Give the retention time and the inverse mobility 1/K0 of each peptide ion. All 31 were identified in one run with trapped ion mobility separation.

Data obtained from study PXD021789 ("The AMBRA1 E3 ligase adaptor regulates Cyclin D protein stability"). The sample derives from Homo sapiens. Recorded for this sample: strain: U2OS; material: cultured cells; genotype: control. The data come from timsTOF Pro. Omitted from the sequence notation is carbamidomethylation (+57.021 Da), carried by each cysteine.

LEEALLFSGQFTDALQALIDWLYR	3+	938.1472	47.1	1.130
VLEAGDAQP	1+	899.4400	9.2	1.259
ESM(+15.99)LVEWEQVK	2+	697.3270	19.0	0.987
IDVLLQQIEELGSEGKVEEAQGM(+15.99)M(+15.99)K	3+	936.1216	29.4	1.032
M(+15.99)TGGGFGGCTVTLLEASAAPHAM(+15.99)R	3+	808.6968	22.7	1.045
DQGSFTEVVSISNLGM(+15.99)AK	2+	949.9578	24.7	1.173
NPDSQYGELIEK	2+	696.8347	14.7	0.989
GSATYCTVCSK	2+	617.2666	5.1	0.919
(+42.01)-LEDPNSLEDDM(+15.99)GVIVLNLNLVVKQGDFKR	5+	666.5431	30.7	0.937
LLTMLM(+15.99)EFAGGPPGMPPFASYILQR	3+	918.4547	42.5	1.102
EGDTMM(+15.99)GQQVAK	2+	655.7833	4.1	0.933
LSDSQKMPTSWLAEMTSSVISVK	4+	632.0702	32.2	0.884
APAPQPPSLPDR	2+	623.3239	14.0	0.920
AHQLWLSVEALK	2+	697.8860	22.7	1.022
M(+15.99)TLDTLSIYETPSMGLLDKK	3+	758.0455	26.6	1.016
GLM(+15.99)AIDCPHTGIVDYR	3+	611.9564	18.0	0.856
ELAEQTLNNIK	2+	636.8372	14.9	0.958
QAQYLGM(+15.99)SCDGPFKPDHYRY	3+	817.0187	17.2	0.964
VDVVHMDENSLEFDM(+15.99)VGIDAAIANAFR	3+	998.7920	39.9	1.051
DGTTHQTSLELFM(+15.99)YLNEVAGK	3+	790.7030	31.8	0.930
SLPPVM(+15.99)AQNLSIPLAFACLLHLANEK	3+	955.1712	41.7	1.171
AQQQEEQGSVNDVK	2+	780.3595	3.7	1.021
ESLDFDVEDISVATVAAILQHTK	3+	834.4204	41.7	1.108
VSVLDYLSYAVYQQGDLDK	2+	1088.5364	35.5	1.246
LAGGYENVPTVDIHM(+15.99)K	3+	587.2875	16.7	0.884
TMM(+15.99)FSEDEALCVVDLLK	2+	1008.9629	34.7	1.198
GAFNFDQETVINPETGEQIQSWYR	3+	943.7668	29.5	1.025
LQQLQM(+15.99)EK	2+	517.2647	4.2	0.857
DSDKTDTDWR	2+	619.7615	3.8	0.928
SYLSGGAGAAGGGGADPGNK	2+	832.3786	9.4	1.044
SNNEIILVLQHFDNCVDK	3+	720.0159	31.2	0.993